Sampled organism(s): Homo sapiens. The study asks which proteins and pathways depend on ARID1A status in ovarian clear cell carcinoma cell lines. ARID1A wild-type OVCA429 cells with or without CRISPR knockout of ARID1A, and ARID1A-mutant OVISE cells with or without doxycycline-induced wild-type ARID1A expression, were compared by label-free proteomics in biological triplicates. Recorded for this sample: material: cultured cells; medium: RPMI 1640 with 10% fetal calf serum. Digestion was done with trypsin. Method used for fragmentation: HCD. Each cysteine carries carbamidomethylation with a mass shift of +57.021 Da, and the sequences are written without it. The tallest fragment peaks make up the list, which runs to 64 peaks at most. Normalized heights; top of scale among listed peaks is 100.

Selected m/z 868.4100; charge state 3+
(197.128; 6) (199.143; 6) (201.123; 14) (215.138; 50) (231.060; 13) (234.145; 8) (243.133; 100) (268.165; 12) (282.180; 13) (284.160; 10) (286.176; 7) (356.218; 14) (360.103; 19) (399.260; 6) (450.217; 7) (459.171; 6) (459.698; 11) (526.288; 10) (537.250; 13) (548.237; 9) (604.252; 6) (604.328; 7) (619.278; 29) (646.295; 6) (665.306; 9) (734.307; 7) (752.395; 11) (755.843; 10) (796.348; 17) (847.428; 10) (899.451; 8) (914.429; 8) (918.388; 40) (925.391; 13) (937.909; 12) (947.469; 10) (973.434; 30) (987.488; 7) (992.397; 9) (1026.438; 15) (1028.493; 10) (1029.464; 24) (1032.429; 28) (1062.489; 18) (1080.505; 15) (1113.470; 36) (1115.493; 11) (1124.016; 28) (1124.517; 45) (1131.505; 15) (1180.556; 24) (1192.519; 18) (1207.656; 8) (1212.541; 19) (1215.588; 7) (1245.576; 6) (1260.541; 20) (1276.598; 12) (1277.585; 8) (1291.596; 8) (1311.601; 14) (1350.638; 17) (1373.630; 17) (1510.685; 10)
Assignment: IEISTIASNYHLEVNPSDAGNSDR picked at isotope +1 [0.90]
Formula: C109H172N32O42 | Monoisotopic mass: 2601.2307 Da | Protein match: Replication factor C subunit 3 (RFC3, P40938) | Residues: 82-105 | Protein's organism: Homo sapiens | Measured neutral mass: 2602.208 Da (M+1 peak)
Labelled peaks: {"201.12": "int. IS", "215.14": "a2+", "243.13": "b2+", "268.17": "int. TIA-H2O", "286.18": "int. TIA", "356.22": "b3+", "459.70": "y9++", "526.29": "b5-H2O+", "548.24": "y5+", "619.28": "y6+", "734.31": "y7+", "755.84": "y14++", "918.39": "y9+", "937.91": "y17++", "973.43": "y18++", "1032.43": "y10+", "1080.51": "y20++", "1115.49": "y21-NH3++", "1124.02": "y21++", "1124.52": "y21++ isotope", "1131.51": "y11+", "1180.56": "y22++", "1260.54": "y12+", "1373.63": "y13+", "1510.69": "y14+"}